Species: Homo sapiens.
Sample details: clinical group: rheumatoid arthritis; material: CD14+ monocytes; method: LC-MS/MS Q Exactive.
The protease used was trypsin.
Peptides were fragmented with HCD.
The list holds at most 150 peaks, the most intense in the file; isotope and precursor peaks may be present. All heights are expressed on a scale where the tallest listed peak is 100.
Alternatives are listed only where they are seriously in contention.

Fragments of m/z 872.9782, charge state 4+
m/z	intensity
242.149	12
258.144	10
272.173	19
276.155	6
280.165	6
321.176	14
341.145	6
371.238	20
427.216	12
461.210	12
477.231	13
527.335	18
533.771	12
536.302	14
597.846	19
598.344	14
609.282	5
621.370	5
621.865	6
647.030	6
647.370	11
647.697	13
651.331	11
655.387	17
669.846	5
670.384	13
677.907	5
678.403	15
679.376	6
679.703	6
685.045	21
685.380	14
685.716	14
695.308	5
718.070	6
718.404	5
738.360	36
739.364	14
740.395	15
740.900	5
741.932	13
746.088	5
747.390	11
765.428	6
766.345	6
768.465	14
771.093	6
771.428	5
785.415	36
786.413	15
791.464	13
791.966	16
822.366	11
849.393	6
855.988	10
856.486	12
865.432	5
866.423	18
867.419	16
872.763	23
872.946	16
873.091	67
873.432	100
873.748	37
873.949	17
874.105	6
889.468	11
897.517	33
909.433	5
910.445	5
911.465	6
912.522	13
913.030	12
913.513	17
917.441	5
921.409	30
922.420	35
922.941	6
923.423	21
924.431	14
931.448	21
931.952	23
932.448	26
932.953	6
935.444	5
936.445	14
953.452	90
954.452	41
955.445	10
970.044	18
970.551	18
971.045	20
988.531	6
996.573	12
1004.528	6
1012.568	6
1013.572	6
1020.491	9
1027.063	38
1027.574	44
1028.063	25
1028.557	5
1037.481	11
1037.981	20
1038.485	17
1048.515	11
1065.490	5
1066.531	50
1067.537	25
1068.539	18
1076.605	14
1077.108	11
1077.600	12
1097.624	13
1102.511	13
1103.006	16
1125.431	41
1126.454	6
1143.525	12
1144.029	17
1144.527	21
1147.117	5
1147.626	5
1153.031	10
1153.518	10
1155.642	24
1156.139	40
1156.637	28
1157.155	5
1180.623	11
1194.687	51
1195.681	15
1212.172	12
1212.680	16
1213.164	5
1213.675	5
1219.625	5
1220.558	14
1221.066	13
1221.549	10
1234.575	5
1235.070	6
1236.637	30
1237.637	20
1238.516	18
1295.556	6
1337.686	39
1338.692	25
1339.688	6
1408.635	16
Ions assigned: 321.176 y3 | 536.302 y5 | 651.331 y6 | 738.360 y7 | 866.423 y8 | 953.452 y9 | 477.231 y9++ | 1066.531 y10 | 533.771 y10++ | 1236.637 y12 | 1337.686 y13 | 670.384 b6 | 785.415 b7 | 913.513 b8 | 1012.568 b9 | 621.370 b11++ | 677.907 b12++ | 741.932 b13++ | 791.464 b14++ | 855.988 b15++ | 912.522 b16++ | 970.044 b17++ | 647.030 b17+++ | 1027.063 b18++ | 685.045 b18+++ | 1076.605 b19++ | 718.070 b19+++ | 1155.642 b21++ | 1212.172 b22++ | 849.393 y8-NH3 | 935.444 y9-H2O | 1048.515 y10-H2O | 1219.625 y12-NH3 | 1147.117 b21-NH3++ | 242.149 int. LQ | 258.144 int. VTG | 647.370 b17+++ isotope | 685.380 b18+++ isotope | 685.716 b18+++ 2nd isotope | 718.404 b19+++ isotope | 739.364 y7 isotope | 786.413 b7 isotope | 791.966 b14++ isotope | 856.486 b15++ isotope | 867.419 y8 isotope | 913.030 b16++ isotope | 954.452 y9 isotope | 970.551 b17++ isotope | 971.045 b17++ 2nd isotope | 1013.572 b9 isotope | 1027.574 b18++ isotope | 1067.537 y10 isotope | 1068.539 y10 2nd isotope | 1077.108 b19++ isotope | 1147.626 b21-NH3++ isotope | 1156.139 b21++ isotope | 1156.637 b21++ 2nd isotope | 1212.680 b22++ isotope | 1237.637 y12 isotope | 1338.692 y13 isotope | 1339.688 y13 2nd isotope
Candidate peptides:
* VRTELADKVTKLQVELDNVTGLLSQSDSKSSK - near certain, 99%
Mods: none | Molecular formula: C148H258N42O54 | Error: +3.0 ppm | Share of listed intensity explained: 46% | Taxon: Homo sapiens | Observed mass: 3487.884 Da